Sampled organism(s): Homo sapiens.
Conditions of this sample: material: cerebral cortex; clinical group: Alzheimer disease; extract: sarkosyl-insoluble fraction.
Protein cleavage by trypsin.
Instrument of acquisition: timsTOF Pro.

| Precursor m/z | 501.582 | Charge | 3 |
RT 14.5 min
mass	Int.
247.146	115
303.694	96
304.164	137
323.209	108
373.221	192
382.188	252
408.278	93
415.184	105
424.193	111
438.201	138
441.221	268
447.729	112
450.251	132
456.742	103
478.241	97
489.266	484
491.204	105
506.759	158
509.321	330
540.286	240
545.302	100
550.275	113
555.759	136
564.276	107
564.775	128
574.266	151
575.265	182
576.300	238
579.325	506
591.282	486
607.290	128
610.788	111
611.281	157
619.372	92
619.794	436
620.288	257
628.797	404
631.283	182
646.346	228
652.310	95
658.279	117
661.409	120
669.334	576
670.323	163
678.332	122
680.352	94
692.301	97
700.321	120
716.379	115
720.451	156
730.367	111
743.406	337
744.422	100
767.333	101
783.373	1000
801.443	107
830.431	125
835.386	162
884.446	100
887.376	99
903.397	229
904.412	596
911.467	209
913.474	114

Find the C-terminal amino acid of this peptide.
R = arginine.

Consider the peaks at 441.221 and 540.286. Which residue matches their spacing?
The observed gap, 99.065, agrees with the residue mass of valine (V), 99.068.

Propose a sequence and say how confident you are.
FVEDTKNEVHER (confidence 0.99)

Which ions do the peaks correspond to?
| m/z | ion |
|---|---|
| 304.164 | y2 +ER |
| 441.221 | y3 +H |
| 540.286 | y4 +V |
| 669.334 | y5 +E |
| 783.373 | y6 +N |
| 911.467 | y7 +K |
| 506.759 | y8^2 +T |
| 564.276 | y9^2 +D |
| 628.797 | y10^2 +E |
| 678.332 | y11^2 +V |
| 247.146 | b2 +FV |
| 424.193 | y3-17 |
| 652.310 | y5-17 |
| 447.729 | y7-17^2 |
| 555.759 | y9-17^2 |
| 619.794 | y10-18^2 |
| 620.288 | y10-17^2 |
| 591.282 | b10-18^2 |
| 564.775 | y9^2+i |

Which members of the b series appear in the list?
b2.

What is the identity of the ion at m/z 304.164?
The peak at m/z 304.164 is the ion y2, which here means the last 2 residues (ER), charge 1+.

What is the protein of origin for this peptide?
Carbonyl reductase [NADPH] 3 (CBR3, O75828), residues 175 to 186.

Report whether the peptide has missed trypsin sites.
Number missed: 1, directly after K6.